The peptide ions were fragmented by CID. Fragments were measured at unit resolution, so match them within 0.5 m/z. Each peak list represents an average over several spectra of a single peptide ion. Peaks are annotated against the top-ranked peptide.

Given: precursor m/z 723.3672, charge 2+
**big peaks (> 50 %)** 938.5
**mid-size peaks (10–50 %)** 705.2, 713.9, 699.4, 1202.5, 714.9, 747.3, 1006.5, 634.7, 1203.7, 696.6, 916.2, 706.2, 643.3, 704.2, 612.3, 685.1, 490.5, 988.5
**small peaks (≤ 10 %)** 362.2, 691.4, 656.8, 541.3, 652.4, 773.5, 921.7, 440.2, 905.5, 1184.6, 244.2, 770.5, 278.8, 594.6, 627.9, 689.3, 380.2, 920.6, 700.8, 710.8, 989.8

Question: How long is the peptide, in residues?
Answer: It contains 14 residues.

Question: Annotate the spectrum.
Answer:
| m/z | ion |
|---|---|
| 938.5 | y10 |
| 713.9 | precursor-H2O²⁺ |
| 699.4 | y7 |
| 1202.5 | b12 |
| 747.3 | b7 |
| 1006.5 | b10 |
| 1203.7 | b12 M+1 |
| 612.3 | y6 |
| 988.5 | b10-H2O |
| 362.2 | b3-H2O |
| 656.8 | y13-H2O²⁺ |
| 541.3 | y5 |
| 440.2 | y4 |
| 905.5 | b9 |
| 1184.6 | b12-H2O |
| 244.2 | y2 |
| 770.5 | y8 |
| 380.2 | b3 |
| 920.6 | y10-H2O |

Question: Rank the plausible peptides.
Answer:
- DYTQPAASATPVPK 0.99